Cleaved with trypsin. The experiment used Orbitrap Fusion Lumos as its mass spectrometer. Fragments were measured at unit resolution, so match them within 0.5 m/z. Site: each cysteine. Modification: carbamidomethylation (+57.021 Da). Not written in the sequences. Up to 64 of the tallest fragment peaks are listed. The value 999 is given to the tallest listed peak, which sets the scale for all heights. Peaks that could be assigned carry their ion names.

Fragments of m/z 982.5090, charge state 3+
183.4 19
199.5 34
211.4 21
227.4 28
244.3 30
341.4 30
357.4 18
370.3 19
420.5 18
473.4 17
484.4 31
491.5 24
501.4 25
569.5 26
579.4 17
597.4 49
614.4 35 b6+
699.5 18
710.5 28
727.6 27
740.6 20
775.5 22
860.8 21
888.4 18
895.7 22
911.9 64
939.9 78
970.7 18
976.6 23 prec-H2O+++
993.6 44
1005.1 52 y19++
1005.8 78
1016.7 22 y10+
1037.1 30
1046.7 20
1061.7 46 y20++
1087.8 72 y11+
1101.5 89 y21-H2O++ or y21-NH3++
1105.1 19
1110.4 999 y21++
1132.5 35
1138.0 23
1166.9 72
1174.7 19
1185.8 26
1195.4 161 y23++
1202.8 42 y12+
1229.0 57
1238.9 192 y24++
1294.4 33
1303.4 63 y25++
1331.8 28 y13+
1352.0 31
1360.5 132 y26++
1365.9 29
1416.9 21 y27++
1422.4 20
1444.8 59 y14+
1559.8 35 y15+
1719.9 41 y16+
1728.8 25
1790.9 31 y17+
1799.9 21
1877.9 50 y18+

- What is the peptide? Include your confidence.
  ILNESGLPIMSACDLEDAARKAVASVSK, probability 99%